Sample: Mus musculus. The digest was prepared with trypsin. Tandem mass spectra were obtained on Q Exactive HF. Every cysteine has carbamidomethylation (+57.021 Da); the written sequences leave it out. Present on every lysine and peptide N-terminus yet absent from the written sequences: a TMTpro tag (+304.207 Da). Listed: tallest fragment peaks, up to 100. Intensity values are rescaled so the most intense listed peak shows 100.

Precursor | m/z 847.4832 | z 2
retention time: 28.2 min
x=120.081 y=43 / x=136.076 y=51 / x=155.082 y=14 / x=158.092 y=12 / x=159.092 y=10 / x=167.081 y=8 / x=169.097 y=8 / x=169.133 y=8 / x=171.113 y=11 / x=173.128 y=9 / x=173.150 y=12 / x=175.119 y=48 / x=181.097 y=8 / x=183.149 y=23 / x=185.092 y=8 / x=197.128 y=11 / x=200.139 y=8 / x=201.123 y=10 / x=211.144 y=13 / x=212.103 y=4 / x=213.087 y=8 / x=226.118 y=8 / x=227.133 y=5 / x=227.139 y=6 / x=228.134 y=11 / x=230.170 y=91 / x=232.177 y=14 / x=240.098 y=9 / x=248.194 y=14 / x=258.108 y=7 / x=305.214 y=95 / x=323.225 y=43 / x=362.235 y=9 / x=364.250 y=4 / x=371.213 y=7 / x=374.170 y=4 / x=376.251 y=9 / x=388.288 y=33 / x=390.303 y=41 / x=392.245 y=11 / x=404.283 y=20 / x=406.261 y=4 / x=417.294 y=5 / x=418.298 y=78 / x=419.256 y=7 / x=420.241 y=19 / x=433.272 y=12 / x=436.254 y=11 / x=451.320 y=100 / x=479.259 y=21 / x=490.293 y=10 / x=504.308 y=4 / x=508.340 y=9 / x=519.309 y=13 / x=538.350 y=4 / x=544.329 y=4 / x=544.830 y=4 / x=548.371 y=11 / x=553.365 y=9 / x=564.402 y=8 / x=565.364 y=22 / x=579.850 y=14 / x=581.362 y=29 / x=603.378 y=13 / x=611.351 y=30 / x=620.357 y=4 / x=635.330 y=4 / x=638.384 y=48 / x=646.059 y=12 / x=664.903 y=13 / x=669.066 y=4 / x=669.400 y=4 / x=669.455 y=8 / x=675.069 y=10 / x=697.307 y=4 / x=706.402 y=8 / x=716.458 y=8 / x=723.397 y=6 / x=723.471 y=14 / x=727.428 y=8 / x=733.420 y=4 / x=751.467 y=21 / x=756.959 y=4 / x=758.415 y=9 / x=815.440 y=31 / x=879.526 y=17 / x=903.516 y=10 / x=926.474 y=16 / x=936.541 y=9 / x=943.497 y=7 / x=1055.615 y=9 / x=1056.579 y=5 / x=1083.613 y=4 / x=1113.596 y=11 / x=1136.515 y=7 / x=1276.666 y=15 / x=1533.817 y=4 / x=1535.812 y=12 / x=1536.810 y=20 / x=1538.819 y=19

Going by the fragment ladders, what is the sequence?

Neutral mass 1692.952 Da (precursor m/z 847.4832, 2+).

y series | from C-terminus | start H2O + H+ (19.018):
y1 451.320: +432.302 = K(+304.21)
y2 611.351: +160.031 = C(+57.02)
y3 758.415: +147.064 = F
y4 815.440: +57.025 = G
y5 943.497: +128.057 = Q
y6 1056.579: +113.082 = L/I
y7 1113.596: +57.017 = G
y8 1276.666: +163.070 = Y
Last y ion to MH+: 417.29 = L/I with the terminal +304.21

The b series goes from the N-terminus, and its starting value is a proton (1.007):
b1 418.298: +417.291 = L/I with the terminal +304.21
b2 581.362: +163.064 = Y
b3 638.384: +57.022 = G
b4 751.467: +113.083 = L/I
b5 879.526: +128.059 = Q
b6 936.541: +57.015 = G
b7 1083.613: +147.072 = F
How far from the last b ion to MH+ minus water? 592.34 = possibly C(+57.02) + K(+304.21)

LYGIQGFCK, calculated mass 1692.952 Da, is the peptide that was matched. The mass differences alone cannot distinguish L from I.

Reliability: 99%
Peak identities:
mz,ion
451.320,y1
611.351,y2
758.415,y3
815.440,y4
943.497,y5
1056.579,y6
1113.596,y7
1276.666,y8
418.298,b1
581.362,b2
638.384,b3
751.467,b4
879.526,b5
936.541,b6
1083.613,b7
926.474,y5-NH3
390.303,a1
553.365,a2
723.471,a4
1055.615,a7
120.081,F immonium
136.076,Y immonium
305.214,whole tag